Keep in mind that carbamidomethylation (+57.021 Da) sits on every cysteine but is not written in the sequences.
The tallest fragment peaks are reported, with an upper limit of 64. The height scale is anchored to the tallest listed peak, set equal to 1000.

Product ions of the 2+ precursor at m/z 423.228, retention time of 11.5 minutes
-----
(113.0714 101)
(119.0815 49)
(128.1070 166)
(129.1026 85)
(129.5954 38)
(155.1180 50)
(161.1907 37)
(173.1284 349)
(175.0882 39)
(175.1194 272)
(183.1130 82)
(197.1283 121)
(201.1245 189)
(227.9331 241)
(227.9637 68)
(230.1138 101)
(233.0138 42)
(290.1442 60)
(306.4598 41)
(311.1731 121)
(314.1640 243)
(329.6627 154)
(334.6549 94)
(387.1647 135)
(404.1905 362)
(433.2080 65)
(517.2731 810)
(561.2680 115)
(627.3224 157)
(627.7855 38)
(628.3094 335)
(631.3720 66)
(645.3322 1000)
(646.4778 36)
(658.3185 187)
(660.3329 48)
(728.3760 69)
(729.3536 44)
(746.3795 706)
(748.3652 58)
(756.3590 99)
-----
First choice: VTQINDR
Confidence in the match: 99%
Elemental formula: C34H60N12O13; Calculated monoisotopic mass: 844.4403 Da; Order taken from the database: none
What each peak is:
y1	175.1194
y2	290.1442
y3	404.1905
y4	517.2731
y5	645.3322
y6	746.3795
b2	201.1245
y3-NH3	387.1647
y5-H2O	627.3224
y5-NH3	628.3094
y5-H2O²⁺	314.1640
y6-H2O	728.3760
y6-NH3	729.3536
b2-H2O	183.1130
b3-H2O	311.1731
a2	173.1284
internal TQ	230.1138

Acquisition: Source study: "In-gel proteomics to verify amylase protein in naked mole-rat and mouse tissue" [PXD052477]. The study covers Mus musculus and Heterocephalus glaber. Experimental condition: extract: in-gel tryptic digest. Proteins were proteolysed with trypsin. Setup: Orbitrap Exploris 480, HCD.